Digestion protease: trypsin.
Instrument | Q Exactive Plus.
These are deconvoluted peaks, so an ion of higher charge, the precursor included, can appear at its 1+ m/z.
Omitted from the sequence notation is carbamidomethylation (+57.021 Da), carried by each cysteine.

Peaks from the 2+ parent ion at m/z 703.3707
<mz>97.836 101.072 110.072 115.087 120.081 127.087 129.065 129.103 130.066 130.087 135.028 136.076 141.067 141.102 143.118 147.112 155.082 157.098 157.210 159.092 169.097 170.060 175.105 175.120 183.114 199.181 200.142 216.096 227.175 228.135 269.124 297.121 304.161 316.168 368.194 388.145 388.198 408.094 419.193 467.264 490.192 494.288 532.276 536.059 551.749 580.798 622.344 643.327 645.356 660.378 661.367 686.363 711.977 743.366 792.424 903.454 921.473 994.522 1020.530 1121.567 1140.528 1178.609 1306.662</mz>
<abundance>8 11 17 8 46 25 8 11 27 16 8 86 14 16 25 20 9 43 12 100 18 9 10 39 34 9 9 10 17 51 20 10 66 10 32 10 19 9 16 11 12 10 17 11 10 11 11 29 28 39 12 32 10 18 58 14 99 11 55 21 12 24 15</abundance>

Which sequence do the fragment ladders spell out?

Precursor (2+) at m/z 703.3707: neutral mass 1404.727 Da.

Start at 19.018 (water plus a proton) and follow the y series from the C-terminus:
y1 175.120: +156.102 = R
y2 304.161: +129.041 = E
y3 419.193: +115.032 = D
y4 532.276: +113.083 = L/I
y5 645.356: +113.080 = L/I
y6 792.424: +147.068 = F
y7 921.473: +129.049 = E
y8 1020.530: +99.057 = V
y9 1121.567: +101.037 = T
y 1306.662: +185.095 = a gap, perhaps A + N, or G + Q
Last y -> MH+ (whole peptide): 99.07 = V

b ions, from the N-terminus, starting at a proton (1.007):
b 157.098: +156.091 = a gap, perhaps R, or G + V
b 228.135: +71.037 = A

b 157.098 plus y 1306.662 differs from the neutral mass plus two protons by 57.02 = G
b 228.135 plus y 1121.567 differs from the neutral mass plus two protons by 57.04 = G

Result: VGAGTVEFLLDER, 1404.725 Da (calculated). The ladders do not distinguish L from I.

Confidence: 99%
Identified fragments: 101.072 [int GA-28], 120.081 [Imm-F], 129.065 [int GA], 129.103 [a2], 157.098 [b2], 175.120 [y1], 199.181 [int LL-28], 200.142 [a3], 227.175 [int LL], 228.135 [b3], 304.161 [y2], 368.194 [b5-18], 388.198 [y6-17^2], 419.193 [y3], 467.264 [b6-18], 532.276 [y4], 580.798 [y10-18^2], 645.356 [y5], 743.366 [b8-18], 792.424 [y6], 903.454 [y7-18], 921.473 [y7], 1020.530 [y8], 1121.567 [y9], 1178.609 [y10], 1306.662 [y12]